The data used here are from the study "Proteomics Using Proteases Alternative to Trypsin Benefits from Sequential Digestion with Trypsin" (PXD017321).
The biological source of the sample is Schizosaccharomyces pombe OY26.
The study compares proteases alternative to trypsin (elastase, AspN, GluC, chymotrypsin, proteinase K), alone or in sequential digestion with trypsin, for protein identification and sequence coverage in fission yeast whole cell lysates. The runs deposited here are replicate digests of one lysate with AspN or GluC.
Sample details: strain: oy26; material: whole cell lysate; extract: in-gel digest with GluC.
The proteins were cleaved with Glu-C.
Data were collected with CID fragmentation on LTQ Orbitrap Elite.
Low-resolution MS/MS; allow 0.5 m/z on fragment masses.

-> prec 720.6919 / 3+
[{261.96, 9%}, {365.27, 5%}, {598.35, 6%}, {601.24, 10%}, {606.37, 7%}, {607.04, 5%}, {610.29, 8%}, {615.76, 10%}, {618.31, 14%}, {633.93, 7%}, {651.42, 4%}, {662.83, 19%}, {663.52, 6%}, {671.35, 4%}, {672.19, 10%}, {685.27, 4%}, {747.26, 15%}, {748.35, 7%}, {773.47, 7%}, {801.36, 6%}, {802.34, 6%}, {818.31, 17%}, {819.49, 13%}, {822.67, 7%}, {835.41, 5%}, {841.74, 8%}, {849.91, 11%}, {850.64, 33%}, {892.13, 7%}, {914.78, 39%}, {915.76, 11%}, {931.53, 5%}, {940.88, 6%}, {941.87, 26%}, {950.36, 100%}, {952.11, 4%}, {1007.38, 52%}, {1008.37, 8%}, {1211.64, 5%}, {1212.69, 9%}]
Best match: QGLTVVAC[+57.0215]IGETLAEREANE, strong, 90%
Modified residues: carbamidomethylation on C8
Calculated monoisotopic mass: 2159.0528 Da
Matched intensity: 61%
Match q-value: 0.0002
Neutral mass: 2159.054 Da
Residues the ladder does not order: Q1-V6, A7-T12
Peaks accounted for:
b18++: 950.36
b19++: 1007.38
b17++: 914.78
b13-H2O++: 662.83
y7: 818.31
y6: 747.26
y5: 618.31
b16++: 849.91
b12++: 615.76
b13++: 672.19
y2: 261.96
b12-H2O++: 606.37
y6 iso1: 748.35
b6: 598.35
b12-H2O: 1211.64
b7-H2O: 651.42